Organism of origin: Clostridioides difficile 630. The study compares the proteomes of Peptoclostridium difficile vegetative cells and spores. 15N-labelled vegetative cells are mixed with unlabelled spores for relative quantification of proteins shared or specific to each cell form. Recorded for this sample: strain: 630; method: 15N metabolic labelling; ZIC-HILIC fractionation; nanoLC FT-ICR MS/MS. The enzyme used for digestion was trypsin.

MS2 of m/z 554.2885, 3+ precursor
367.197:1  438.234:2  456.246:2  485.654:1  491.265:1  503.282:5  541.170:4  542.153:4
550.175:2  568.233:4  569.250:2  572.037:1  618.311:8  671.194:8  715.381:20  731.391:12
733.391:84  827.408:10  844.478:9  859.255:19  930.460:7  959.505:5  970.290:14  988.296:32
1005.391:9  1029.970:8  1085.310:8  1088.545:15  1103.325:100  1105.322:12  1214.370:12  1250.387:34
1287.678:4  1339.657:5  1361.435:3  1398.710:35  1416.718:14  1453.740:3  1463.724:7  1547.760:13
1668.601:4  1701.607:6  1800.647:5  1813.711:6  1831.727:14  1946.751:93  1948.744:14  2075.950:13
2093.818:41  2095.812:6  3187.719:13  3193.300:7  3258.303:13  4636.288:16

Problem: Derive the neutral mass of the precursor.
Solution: (m/z − 1.00728) × 3 = 1659.844 Da.

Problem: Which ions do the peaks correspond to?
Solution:
* 503.282 = y4
* 618.311 = y5
* 731.391 = y6
* 844.478 = y7
* 959.505 = y8
* 1088.545 = y9
* 1287.678 = y11
* 1416.718 = y12
* 1547.760 = y13
* 930.460 = b8
* 1398.710 = y12-H2O

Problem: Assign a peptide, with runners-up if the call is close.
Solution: IMEAKEDLLDNIEK (99%)